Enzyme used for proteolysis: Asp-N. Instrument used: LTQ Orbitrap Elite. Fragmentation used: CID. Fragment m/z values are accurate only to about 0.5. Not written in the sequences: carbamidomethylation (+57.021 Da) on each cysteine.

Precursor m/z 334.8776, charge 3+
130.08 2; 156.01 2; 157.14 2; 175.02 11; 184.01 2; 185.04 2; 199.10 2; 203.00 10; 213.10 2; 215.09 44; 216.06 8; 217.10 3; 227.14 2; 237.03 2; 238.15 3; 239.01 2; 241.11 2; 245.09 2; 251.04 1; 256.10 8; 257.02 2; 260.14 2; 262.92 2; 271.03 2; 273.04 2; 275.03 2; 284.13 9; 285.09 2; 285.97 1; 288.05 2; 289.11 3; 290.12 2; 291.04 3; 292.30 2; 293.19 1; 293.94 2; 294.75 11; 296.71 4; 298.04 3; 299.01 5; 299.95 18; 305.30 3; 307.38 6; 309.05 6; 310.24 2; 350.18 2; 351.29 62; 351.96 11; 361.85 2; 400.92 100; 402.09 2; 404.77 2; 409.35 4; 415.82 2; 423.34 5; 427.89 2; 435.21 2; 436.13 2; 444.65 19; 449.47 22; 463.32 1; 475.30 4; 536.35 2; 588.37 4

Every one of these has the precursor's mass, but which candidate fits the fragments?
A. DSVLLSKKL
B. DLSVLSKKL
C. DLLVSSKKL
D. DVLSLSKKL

The peptide is DSVLLSKKL (A). The b and y ion matches total 10 for A, 7 for B, 5 for C and 8 for D.

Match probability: 99%
Peak annotations: 175.02: a2, 203.00: b2, 238.15: y4^2+, 284.13: b3-H2O, 294.75: y5^2+, 351.29: y6^2+, 400.92: y7^2+, 444.65: y8^2+, 475.30: y4, 588.37: y5